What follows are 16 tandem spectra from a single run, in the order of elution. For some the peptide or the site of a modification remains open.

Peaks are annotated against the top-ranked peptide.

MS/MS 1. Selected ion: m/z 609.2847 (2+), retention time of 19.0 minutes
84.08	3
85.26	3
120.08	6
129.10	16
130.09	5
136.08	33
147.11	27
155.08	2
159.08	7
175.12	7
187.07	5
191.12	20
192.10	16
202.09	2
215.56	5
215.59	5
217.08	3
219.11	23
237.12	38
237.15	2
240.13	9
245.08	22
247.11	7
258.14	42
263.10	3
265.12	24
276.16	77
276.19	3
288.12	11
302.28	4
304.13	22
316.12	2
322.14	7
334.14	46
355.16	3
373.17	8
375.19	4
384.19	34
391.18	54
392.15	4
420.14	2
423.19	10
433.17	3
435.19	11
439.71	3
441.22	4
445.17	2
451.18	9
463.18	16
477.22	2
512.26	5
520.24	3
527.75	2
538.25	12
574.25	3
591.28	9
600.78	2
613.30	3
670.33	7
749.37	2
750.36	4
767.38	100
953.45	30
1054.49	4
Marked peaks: {"y1+ +R": 175.12, "y3+ +HE": 441.22, "y4+ +A": 512.26, "y5+ +T": 613.30, "y6+ +G": 670.33, "y7+ +P": 767.38, "y7++": 384.19, "y9+ +GE": 953.45, "y9++": 477.22, "y10+ +T": 1054.49, "y10++": 527.75, "b2+ +YT": 265.12, "b3+ +G": 322.14, "b4+ +E": 451.18, "y7-H2O+": 749.37, "y7-H2O++": 375.19, "y8-H2O++": 439.71, "b2-H2O+": 247.11, "b3-H2O+": 304.13, "b4-H2O+": 433.17, "a2+": 237.12, "a4+": 423.19, "PG internal": 155.08, "TG internal": 159.08, "GE internal": 187.07, "TGE internal": 288.12, "imm Y": 136.08}
Best hit: YTGEPGTAHER
Certainty: very likely
Formula: C51H76N16O19 | Monoisotopic mass: 1216.5473 Da | Share of listed intensity explained: 45% | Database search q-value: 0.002

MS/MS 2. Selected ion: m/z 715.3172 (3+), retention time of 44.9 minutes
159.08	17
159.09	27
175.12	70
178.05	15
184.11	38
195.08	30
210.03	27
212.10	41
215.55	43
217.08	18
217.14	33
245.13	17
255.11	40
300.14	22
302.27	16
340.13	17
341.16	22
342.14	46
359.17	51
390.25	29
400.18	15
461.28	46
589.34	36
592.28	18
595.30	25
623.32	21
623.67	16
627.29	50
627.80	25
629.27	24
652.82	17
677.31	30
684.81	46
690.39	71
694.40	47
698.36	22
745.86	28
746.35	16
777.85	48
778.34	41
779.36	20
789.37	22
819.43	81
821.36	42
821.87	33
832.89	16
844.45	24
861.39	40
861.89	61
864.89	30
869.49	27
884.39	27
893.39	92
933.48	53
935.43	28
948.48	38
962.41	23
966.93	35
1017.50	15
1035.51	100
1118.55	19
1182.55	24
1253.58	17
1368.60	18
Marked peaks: {"y1+ +R": 175.12, "y3+ +SK": 390.25, "y4+ +A": 461.28, "y5+ +Q": 589.34, "y6+ +T": 690.39, "y7+ +E": 819.43, "y8+ +E": 948.48, "y9+ +S": 1035.51, "y10+ +M[Oxidation]": 1182.55, "y11+ +A": 1253.58, "y11++": 627.29, "y12+ +D": 1368.60, "y12++": 684.81, "y13++ +W": 777.85, "y14++ +S": 821.36, "y15++ +S": 864.89, "y16++ +G": 893.39, "y17++ +F": 966.93, "b2+ +NP": 212.10, "b3+ +F": 359.17, "b9+": 962.41, "y9-H2O+": 1017.50, "y16-CH4SO++": 861.39, "y16-H2O++": 884.39, "b2-NH3+": 195.08, "b3-H2O+": 341.16, "b3-NH3+": 342.14, "a2+": 184.11, "AS internal": 159.08, "SE internal": 217.08, "PF-CO internal": 217.14, "PF internal": 245.13, "imm W": 159.09, "y16-CH4SO++ M+1": 861.89}
Best hit: NPFGSSWDAM[Oxidation]SEETQASKR
Certainty: near certain
Formula: C89H134N26O34S | Monoisotopic mass: 2142.9276 Da | Share of listed intensity explained: 64% | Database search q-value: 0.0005

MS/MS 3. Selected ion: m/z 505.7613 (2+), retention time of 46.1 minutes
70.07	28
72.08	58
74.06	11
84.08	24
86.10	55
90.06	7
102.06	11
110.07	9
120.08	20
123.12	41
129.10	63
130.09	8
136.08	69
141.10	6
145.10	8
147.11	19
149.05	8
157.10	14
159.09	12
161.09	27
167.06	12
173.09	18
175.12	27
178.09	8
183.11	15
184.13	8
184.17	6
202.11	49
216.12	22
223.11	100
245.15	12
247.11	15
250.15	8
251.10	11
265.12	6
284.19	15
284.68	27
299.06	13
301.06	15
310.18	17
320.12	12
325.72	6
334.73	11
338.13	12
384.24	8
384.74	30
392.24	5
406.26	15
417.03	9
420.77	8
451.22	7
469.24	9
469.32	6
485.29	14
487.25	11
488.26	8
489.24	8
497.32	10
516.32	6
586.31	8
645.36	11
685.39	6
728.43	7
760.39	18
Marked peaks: {"y1+ +A": 90.06, "y2+ +A": 161.09, "b2+ +VG": 157.10, "b6+": 487.25, "b7+ +V": 586.31, "b6-H2O+": 469.24, "a2+": 129.10, "imm V": 72.08, "imm T": 74.06, "imm Y": 136.08}
Best hit: VGATSAVYTAA
Certainty: likely

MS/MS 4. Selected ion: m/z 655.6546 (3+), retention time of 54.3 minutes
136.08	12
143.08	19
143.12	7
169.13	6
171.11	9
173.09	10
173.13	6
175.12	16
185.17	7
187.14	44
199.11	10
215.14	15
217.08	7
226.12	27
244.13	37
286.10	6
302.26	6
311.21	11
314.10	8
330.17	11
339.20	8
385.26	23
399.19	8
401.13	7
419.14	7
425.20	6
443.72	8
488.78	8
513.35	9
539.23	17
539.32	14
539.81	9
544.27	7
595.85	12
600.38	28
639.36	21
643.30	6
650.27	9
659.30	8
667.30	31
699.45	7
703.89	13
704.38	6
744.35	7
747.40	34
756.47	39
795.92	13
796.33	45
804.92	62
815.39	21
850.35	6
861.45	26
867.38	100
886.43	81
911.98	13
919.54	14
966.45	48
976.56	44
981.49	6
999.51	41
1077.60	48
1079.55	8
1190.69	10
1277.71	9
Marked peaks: {"y1+ +R": 175.12, "y3+ +CF": 425.20, "y5+ +QN": 667.30, "y6+ +E": 796.33, "y7+ +A": 867.38, "y8+ +V": 966.45, "b7+": 643.30, "b8+ +T": 744.35, "b9+ +A": 815.39, "b10+ +A": 886.43, "b10++": 443.72, "b11+ +I": 999.51, "y5-NH3+": 650.27, "y7-NH3+": 850.35, "b9-H2O++": 399.19, "b11-H2O+": 981.49, "TAA-H2O internal": 226.12, "TAA internal": 244.13}
Best hit: GAVDKGDTAAIVAEQNCFR
Certainty: near certain
Formula: C82H133N25O29S | Monoisotopic mass: 1963.9422 Da | Share of listed intensity explained: 41% | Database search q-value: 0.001

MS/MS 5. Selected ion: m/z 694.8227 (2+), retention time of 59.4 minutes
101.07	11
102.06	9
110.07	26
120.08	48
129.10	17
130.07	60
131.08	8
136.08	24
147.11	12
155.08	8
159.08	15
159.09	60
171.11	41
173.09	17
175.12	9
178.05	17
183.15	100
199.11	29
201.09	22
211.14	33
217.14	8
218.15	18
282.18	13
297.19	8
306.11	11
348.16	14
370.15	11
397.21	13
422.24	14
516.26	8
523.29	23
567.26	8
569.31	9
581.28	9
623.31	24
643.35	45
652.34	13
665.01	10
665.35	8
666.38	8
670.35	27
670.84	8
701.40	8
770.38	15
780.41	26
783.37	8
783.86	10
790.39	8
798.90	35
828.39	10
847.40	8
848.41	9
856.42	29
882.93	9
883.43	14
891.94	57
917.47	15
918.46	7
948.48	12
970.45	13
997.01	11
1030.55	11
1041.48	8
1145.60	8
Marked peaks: {"y1+ +K": 147.11, "y3+ +YS": 397.21, "y5+ +PE": 623.31, "y6+ +F": 770.38, "y8+ +AE": 970.45, "y9+ +A": 1041.48, "b2+ +AE": 201.09, "b3+ +F": 348.16, "y1-H2O+": 129.10, "a2+": 173.09, "imm E": 102.06, "imm F": 120.08, "imm Y": 136.08}
Best hit: AEFAAEFPEYSK
Certainty: very likely
Formula: C65H89N13O21 | Monoisotopic mass: 1387.6296 Da | Share of listed intensity explained: 20% | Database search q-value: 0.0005

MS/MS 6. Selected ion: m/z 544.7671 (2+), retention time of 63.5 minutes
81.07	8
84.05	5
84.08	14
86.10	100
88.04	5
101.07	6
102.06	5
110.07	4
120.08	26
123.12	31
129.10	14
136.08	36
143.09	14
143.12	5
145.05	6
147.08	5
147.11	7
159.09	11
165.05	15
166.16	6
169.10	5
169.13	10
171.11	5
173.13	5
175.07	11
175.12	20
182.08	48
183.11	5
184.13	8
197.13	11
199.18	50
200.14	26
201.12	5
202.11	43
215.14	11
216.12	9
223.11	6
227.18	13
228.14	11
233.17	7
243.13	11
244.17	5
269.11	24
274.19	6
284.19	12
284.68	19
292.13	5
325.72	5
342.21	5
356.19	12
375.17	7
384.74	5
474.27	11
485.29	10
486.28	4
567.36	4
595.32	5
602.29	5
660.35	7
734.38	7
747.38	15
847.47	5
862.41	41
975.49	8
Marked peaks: {"y1+ +Y": 182.08, "y2+ +S": 269.11, "b2+ +NI": 228.14, "b3+ +Q": 356.19, "b5-H2O+": 602.29, "a2+": 200.14, "imm Q-NH3": 84.05, "imm L/I": 86.10, "imm Q": 101.07, "imm Y": 136.08}
Best hit: NIQYTISSY
Certainty: toss-up

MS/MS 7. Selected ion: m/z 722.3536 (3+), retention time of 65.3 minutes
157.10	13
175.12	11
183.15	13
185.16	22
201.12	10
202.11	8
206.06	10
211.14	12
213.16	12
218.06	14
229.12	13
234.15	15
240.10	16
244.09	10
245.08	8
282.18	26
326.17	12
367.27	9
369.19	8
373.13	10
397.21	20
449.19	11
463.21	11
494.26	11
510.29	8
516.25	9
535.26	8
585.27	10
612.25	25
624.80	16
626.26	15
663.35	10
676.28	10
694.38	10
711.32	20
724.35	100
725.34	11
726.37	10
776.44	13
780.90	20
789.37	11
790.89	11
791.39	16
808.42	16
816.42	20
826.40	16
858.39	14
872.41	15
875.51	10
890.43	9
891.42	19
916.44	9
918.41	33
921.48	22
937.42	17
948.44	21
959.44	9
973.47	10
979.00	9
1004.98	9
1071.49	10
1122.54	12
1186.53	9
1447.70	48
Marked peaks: {"y4+": 535.26, "y5+ +K": 663.35, "y6+ +L": 776.44, "y7+ +V": 875.51, "y12++": 726.37, "y13++ +E": 790.89, "y14++ +A": 826.40, "y16++ +DE": 948.44, "y17++ +L": 1004.98, "b2+ +GV": 157.10, "y3-NH3++": 202.11, "y16-CH4SO++": 916.44, "y13++ M+1": 791.39}
Best hit: GVLDEAEDSM[Oxidation]NLVLKDC[Propionamide]VK
Certainty: toss-up

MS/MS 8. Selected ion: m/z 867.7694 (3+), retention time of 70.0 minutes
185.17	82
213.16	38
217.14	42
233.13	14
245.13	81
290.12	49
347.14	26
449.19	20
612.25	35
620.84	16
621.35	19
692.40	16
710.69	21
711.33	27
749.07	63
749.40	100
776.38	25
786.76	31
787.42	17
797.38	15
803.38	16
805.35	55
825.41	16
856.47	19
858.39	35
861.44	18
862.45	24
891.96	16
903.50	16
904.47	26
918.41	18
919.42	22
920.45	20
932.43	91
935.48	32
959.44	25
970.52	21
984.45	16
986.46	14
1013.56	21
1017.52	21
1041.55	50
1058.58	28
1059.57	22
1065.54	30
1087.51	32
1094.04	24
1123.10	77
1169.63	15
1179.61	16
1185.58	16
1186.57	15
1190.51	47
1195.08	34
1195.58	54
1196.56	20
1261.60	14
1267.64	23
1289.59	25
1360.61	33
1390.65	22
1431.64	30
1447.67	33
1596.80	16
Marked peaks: {"y7+": 776.38, "y8+ +K": 904.47, "y11+ +YSI": 1267.64, "y14+ +SEI": 1596.80, "y16++ +SV": 891.96, "y17++ +S": 935.48, "y19++ +PY": 1065.54, "y20++ +G": 1094.04, "y22++ +SN[Deamidated]": 1195.08, "b2+ +IV": 213.16, "y22-NH3++": 1186.57, "a2+": 185.17, "y22++ M+1": 1195.58}
Best hit: IVSN[Deamidated]GPYSSVSEIYSIKGLSNEEK
Certainty: very likely
Formula: C114H181N27O42 | Monoisotopic mass: 2600.2857 Da | Share of listed intensity explained: 21% | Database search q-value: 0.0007

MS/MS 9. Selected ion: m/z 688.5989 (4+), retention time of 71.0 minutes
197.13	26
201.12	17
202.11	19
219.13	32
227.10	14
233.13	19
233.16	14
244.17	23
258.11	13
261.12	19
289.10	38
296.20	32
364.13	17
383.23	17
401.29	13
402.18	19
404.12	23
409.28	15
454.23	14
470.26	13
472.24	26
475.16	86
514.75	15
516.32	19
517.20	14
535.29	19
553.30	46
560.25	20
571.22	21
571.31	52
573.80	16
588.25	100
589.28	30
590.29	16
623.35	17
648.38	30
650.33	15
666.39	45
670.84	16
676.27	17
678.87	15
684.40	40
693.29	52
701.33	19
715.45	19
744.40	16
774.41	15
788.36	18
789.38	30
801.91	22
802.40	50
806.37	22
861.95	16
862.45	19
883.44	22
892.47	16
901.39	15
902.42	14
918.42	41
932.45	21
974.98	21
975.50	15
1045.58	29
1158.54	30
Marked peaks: {"y3+ +LIR": 401.29, "y6+ +AKD": 715.45, "y9+ +SNE": 1045.58, "y11++ +SI": 623.35, "y14++ +YWQ": 861.95, "y16++ +PE": 974.98, "y16+++": 650.33, "b7+": 802.40, "b9++ +PE": 514.75, "y10-NH3++": 571.31, "y12-NH3++": 678.87, "b13-NH3++": 788.36, "a7+": 774.41, "y14++ M+1": 862.45}
Best hit: AGNFKFHPEYWQSISNEAKDLIR isolated at M+1
Certainty: likely

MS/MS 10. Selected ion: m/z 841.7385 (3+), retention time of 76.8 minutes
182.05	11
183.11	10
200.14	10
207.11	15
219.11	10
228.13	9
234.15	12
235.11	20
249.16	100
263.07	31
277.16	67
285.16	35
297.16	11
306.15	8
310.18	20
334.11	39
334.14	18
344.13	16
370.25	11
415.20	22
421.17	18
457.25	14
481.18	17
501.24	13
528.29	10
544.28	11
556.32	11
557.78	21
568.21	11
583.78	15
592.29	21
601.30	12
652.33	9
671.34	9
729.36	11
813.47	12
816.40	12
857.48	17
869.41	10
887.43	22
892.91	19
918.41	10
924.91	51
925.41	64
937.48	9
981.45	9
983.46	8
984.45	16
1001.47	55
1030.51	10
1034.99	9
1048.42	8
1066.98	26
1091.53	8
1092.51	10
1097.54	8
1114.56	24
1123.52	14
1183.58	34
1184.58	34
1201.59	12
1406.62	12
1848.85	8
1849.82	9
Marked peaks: {"y2+ +YK": 310.18, "y3+ +F": 457.25, "y4+ +V": 556.32, "y5+ +D": 671.34, "y11+": 1406.62, "y15++": 924.91, "y16++ +L": 981.45, "y18++ +GN": 1066.98, "y19++ +I": 1123.52, "b2+ +IY": 277.16, "y7-CH4SO+": 869.41, "y15-CH4SO++": 892.91, "y18-CH4SO++": 1034.99, "b5-NH3+": 544.28, "a2+": 249.16, "IGN internal": 285.16, "PMD internal": 344.13, "y15++ M+1": 925.41}
Best hit: IYIGNLPMDVTEKDM[Oxidation]DDVFYK isolated at M+1
Certainty: very likely
Formula: C113H172N24O37S2 | Monoisotopic mass: 2521.1757 Da | Share of listed intensity explained: 41% | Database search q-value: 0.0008

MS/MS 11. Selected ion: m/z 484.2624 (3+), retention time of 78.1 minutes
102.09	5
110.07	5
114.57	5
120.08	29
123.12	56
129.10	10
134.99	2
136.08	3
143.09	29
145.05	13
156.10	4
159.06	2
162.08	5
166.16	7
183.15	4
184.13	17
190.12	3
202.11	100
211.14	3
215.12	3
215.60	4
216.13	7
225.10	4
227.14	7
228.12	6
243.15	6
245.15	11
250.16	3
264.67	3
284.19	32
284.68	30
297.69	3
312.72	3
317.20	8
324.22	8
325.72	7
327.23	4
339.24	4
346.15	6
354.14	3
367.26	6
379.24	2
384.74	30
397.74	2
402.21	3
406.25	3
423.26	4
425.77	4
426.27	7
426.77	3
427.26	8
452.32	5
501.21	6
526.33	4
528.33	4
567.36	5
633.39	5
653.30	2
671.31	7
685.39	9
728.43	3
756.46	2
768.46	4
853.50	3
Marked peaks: {"y3+ +KLY": 423.26, "y5+ +PI": 633.39, "y5++": 317.20, "b2+ +HS": 225.10, "b3+ +E": 354.14, "b4+ +F": 501.21, "b6+ +IG": 671.31, "b6-H2O+": 653.30, "imm H": 110.07, "imm F": 120.08, "imm Y": 136.08}
Best hit: HSEFIGFPIKLY
Certainty: likely

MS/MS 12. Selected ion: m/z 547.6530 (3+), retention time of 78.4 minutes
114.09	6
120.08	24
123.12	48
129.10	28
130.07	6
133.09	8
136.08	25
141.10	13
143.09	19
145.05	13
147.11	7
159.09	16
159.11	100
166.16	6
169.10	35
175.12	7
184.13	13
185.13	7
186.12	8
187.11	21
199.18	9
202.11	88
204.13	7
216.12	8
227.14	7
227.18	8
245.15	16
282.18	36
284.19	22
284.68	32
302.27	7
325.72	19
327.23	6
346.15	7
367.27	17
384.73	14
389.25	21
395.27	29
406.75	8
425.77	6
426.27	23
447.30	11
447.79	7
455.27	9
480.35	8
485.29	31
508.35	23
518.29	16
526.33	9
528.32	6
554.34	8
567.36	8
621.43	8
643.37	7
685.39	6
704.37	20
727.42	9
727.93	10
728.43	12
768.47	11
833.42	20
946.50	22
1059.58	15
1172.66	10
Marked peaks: {"y1+ +K": 147.11, "y2+ +G": 204.13, "y4+ +GK": 389.25, "y5+ +E": 518.29, "y6+ +W": 704.37, "y7+ +E": 833.42, "y8+ +L": 946.50, "y9+ +L": 1059.58, "y10+ +L": 1172.66, "y11++ +L": 643.37, "y13++ +PA": 727.42, "y13+++": 485.29, "b2+ +SV": 187.11, "y1-H2O+": 129.10, "y2-H2O+": 186.12, "b2-H2O+": 169.10, "a2+": 159.11, "PAL internal": 282.18, "PALL internal": 395.27, "PALLL internal": 508.35, "PALLLL internal": 621.43, "imm W": 159.09, "y13++ M+1": 727.93, "y13++ M+2": 728.43}
Best hit: SVPALLLLEWEGKGK isolated at M+1
Certainty: near certain
Formula: C77H126N18O21 | Monoisotopic mass: 1638.9345 Da | Share of listed intensity explained: 47% | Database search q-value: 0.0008

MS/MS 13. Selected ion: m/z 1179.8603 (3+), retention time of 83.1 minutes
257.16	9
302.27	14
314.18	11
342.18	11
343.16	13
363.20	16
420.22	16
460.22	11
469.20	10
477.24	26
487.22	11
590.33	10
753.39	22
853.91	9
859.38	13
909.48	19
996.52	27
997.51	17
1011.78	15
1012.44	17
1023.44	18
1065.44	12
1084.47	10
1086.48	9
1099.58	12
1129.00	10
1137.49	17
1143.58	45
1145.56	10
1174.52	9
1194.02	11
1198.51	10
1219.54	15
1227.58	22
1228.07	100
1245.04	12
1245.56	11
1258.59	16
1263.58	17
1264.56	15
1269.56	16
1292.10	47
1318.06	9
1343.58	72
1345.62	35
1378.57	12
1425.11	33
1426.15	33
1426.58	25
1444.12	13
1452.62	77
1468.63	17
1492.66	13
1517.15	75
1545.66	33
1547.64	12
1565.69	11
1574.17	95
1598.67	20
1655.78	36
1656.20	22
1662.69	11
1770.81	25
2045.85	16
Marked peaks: {"y10+": 1198.51, "y11+ +A": 1269.56, "y18+": 2045.85, "y18++": 1023.44, "y21++ +GGN": 1137.49, "y22++ +L": 1194.02, "y24++ +FT": 1318.06, "y27++ +PGD": 1452.62, "y31++": 1662.69, "b3+ +NVE": 343.16, "b5+ +GS": 487.22, "b12+": 1264.56, "b15+ +GGN": 1492.66, "y21-NH3++": 1129.00, "y27-NH3++": 1444.12, "y28-H2O++": 1517.15, "b5-H2O+": 469.20, "LGGN internal": 342.18}
Best hit: NVEGSFPGDFTLGGNPFGSSWDAM[Dioxidation]SEETQASKR
Certainty: long shot

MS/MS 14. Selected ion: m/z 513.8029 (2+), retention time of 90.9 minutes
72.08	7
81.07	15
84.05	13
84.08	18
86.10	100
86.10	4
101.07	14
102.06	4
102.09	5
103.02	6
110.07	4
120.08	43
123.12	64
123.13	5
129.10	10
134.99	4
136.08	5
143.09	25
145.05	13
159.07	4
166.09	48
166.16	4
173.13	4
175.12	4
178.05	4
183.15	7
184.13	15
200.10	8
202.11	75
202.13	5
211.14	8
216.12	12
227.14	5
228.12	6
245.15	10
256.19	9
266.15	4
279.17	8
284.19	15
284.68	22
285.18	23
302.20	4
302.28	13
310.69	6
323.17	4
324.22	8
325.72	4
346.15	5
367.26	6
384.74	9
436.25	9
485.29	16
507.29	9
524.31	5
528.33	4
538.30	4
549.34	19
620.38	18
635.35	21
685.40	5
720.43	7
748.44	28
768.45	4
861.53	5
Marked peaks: {"y1+ +F": 166.09, "y2+ +I": 279.17, "b2+ +IP": 211.14, "b5+ +PAG": 436.25, "b6+ +L": 549.34, "b7+ +A": 620.38, "b8+ +Q": 748.44, "b9+ +I": 861.53, "a2+": 183.15, "PPA internal": 266.15, "PPAG internal": 323.17, "PPAGLA internal": 507.29, "PAGLAQ internal": 538.30, "imm Q-NH3": 84.05, "imm L/I": 86.10, "imm Q": 101.07, "imm F": 120.08}
Best hit: IPPAGLAQIF
Certainty: near certain
Formula: C50H79N11O12 | Monoisotopic mass: 1025.5910 Da | Share of listed intensity explained: 39% | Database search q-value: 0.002

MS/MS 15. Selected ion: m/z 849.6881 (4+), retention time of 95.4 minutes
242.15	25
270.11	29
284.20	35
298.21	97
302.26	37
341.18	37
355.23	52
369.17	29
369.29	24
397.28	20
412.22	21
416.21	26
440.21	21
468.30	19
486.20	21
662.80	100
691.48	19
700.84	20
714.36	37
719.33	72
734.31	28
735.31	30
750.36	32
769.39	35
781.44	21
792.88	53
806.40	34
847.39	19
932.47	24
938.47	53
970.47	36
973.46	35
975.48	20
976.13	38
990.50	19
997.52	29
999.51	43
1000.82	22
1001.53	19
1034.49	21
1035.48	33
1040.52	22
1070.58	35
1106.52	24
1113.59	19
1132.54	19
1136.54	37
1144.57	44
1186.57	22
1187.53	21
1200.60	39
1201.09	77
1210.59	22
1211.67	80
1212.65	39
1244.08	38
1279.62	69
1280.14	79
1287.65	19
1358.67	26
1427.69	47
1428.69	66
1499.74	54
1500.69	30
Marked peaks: {"y4+": 468.30, "y6+ +WD": 769.39, "y8+ +EV": 997.52, "y9+ +F": 1144.57, "y11+ +PW": 1427.69, "y11++": 714.36, "y20++": 1200.60, "y21++ +S": 1244.08, "y22++ +A": 1279.62, "y26+++": 976.13, "b3+ +ILA": 298.21, "b4+ +V": 397.28, "AVA internal": 242.15, "LAV internal": 284.20, "LAVA internal": 355.23, "PDGV internal": 369.17, "PDGVA internal": 440.21, "y20++ M+1": 1201.09, "y11+ M+1": 1428.69}
Best hit: ILAVAPDGVASPFEDRGTAVPWFEVWDHIAK isolated at M+2
Certainty: very likely
Formula: C159H233N39O44 | Monoisotopic mass: 3392.7194 Da | Share of listed intensity explained: 35% | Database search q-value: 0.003

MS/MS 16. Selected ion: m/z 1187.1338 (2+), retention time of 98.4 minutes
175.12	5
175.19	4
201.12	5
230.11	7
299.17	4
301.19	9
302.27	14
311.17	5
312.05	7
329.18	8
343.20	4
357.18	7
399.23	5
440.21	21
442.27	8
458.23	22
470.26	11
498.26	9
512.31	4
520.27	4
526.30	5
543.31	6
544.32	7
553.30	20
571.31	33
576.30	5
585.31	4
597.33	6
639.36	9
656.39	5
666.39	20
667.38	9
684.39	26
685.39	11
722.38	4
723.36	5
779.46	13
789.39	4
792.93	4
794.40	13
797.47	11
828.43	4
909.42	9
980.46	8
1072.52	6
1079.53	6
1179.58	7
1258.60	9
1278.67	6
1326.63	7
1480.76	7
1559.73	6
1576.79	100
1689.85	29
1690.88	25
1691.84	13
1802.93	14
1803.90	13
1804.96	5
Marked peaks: {"y6+": 576.30, "y7+ +F": 723.36, "y8+ +A": 794.40, "y9+ +D": 909.42, "y10+ +A": 980.46, "y11+ +V": 1079.53, "y16+": 1576.79, "y17+ +L": 1689.85, "y18+ +I": 1802.93, "b3+ +TAG": 230.11, "b4+ +V": 329.18, "b5+ +E": 458.23, "b6+ +I": 571.31, "b7+ +I": 684.39, "b8+ +L": 797.47, "y3-H2O+": 301.19, "y16-NH3+": 1559.73, "b4-H2O+": 311.17, "b5-H2O+": 440.21, "b6-H2O+": 553.30, "b7-H2O+": 666.39, "b8-H2O+": 779.46, "a6+": 543.31, "a7+": 656.39, "AGVE internal": 357.18, "PSDVV internal": 498.26, "PSDVVV internal": 597.33}
Best hit: TAGVEIILPSDVVVADAFAADAKT
Certainty: near certain
Formula: C106H173N25O36 | Monoisotopic mass: 2372.2475 Da | Share of listed intensity explained: 65% | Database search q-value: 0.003

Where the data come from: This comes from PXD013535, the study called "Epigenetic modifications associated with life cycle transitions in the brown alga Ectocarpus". In terms of species, the sample is from Ectocarpus siliculosus. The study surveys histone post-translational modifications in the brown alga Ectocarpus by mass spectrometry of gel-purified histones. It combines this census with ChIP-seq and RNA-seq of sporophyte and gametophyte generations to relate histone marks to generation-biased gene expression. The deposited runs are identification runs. Sample details: strain: Ec32; material: histones from isolated nuclei; extract: acid-extracted histones, SDS-PAGE gel band, protease digest. Protein cleavage by trypsin. Acquisition: HCD on Q Exactive HF-X.